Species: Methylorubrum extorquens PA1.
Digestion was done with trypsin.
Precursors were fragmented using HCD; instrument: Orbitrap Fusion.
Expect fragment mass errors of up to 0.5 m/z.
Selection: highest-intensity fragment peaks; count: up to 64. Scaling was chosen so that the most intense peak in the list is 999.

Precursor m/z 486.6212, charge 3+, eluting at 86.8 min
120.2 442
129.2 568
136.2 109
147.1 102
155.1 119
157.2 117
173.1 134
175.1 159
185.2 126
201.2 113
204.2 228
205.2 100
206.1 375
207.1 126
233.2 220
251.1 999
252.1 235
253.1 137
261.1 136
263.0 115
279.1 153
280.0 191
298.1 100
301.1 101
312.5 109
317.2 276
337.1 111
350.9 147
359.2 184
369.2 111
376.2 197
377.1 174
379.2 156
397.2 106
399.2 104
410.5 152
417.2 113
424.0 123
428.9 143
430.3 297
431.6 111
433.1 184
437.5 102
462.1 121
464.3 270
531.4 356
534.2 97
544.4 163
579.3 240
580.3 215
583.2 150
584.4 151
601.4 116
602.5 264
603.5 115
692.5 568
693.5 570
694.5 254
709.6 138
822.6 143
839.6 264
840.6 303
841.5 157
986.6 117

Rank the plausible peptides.
#1 GVPVTVFGVATALAR, 98%

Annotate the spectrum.
* 120.2 = immonium F
* 129.2 = a2
* 157.2 = b2 or y1-18
* 175.1 = y1
* 350.9 = b7(2+)
* 359.2 = y3
* 379.2 = b8(2+)
* 428.9 = b9(2+)
* 430.3 = y4
* 464.3 = b10(2+)
* 531.4 = y5
* 584.4 = y6-18
* 602.5 = y6
* 603.5 = y6 iso1

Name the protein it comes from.
Chitooligosaccharide deacetylase (puuE, A0AAX3WMN1), residues 92 to 106; the same sequence is also encoded elsewhere (other genes: 1).

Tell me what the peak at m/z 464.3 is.
m/z 464.3 represents b10(2+), namely the first 10 residues (GVPVTVFGVA), charge 2+.

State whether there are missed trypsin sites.
Count: 0.

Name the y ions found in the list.
y1, y3, y4, y5 and y6.